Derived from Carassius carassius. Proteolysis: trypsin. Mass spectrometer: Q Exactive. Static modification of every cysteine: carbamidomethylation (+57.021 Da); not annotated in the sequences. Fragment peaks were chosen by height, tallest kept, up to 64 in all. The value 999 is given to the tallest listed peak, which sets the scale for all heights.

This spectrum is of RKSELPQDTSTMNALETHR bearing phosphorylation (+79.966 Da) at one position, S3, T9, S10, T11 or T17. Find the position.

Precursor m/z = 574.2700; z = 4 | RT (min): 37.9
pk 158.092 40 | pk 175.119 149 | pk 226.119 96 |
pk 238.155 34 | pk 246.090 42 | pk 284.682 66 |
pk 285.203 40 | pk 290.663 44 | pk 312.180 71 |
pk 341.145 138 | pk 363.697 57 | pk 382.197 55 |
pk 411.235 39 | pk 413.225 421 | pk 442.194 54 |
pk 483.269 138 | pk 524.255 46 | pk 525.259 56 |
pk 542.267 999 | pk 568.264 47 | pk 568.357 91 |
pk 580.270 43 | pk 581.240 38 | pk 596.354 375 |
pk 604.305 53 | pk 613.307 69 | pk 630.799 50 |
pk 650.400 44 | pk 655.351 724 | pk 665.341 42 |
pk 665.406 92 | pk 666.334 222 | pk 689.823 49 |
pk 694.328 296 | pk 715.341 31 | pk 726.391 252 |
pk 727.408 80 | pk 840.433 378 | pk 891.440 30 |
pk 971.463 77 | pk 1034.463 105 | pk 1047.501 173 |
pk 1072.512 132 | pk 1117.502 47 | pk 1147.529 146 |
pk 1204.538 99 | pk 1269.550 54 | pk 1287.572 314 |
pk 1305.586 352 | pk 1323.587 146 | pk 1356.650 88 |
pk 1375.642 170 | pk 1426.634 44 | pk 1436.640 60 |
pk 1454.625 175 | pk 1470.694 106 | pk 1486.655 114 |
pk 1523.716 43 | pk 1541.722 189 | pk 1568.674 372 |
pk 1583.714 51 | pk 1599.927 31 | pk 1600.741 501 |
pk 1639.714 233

The peptide is RKS[+79.9663]ELPQDTSTMNALETHR, with the modification on S3. Take b5 at 694.328, y12 at 1375.642 and y14 at 1600.741: this evidence fits S3 and not T9. When tested against b5 at 694.328, y12 at 1375.642 and y14 at 1600.741, the placement at S3 holds and the placement at S10 does not. Supporting ion data: b5 at 694.328, y12 at 1375.642 and y14 at 1600.741. Fit: S3, not T11.

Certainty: 99%
Fragment matches: y1-NH3 = 158.092 | y1 = 175.119 | PQ internal = 226.119 | MN internal = 246.090 | b2 = 285.203 | y2 = 312.180 | PQD internal = 341.145 | y6++ = 363.697 | b7-H3PO4++ = 411.235 | y3 = 413.225 | PQDT internal = 442.194 | b4-H3PO4 = 483.269 | y4-H2O = 524.255 | y4 = 542.267 | b9++ = 568.264 | y10++ = 580.270 | b4 = 581.240 | b5-H3PO4 = 596.354 | b11-H3PO4++ = 613.307 | y11++ = 630.799 | y5 = 655.351 | a5 = 666.334 | b5 = 694.328 | y6 = 726.391 | y7 = 840.433 | y8 = 971.463 | b8 = 1034.463 | y9 = 1072.512 | b9-H2O = 1117.502 | prec++ = 1147.529 | b10-H2O = 1204.538 | b11-H2O = 1305.586 | b11 = 1323.587 | b12-H3PO4 = 1356.650 | y12 = 1375.642 | a12 = 1426.634 | b12-H2O = 1436.640 | b12 = 1454.625 | b13-H3PO4 = 1470.694 | y13-NH3 = 1486.655 | b14-H3PO4 = 1541.722 | b13 = 1568.674 | y14-NH3 = 1583.714 | y14 = 1600.741 | b14 = 1639.714